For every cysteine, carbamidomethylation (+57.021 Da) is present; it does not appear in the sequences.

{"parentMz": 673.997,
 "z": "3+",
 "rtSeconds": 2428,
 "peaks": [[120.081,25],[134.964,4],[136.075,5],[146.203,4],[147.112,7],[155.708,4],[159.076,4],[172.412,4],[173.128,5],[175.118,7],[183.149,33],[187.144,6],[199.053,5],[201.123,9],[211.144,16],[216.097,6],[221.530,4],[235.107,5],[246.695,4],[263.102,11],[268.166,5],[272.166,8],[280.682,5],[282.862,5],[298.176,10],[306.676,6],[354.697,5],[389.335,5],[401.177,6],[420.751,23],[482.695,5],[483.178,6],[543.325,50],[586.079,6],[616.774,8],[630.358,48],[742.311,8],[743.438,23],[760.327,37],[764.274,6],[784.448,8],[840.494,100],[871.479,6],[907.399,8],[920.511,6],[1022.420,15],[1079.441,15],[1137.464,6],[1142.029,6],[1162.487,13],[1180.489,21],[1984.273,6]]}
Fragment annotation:
  120.08 F immonium
  159.08 internal-GT
  173.13 internal-LS-CO
  175.12 y1
  183.15 internal-PL-CO
  201.12 internal-LS
  211.14 internal-PL
  235.11 internal-FD-CO
  263.10 internal-FD
  272.17 y5^2+
  298.18 internal-PLS
  306.68 y6-H2O^2+
  401.18 b3
  420.75 y8^2+
  543.33 y5
  630.36 y6
  742.31 b6-H2O
  743.44 y7
  760.33 b6
  840.49 y8
  907.40 b7
  1022.42 b8
  1079.44 b9
  1162.49 b10-H2O
  1180.49 b10
Peptide call: ERDPFDFDGTPLSPIASR (very strong)
Matched intensity: 77%
Cleavages seen: 10 of 17
Neutral mass: 2018.969 Da
Order taken from the database: E1-D3, P4-D6, P14-S17

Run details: The sample was digested using trypsin. Recorded on Orbitrap Fusion.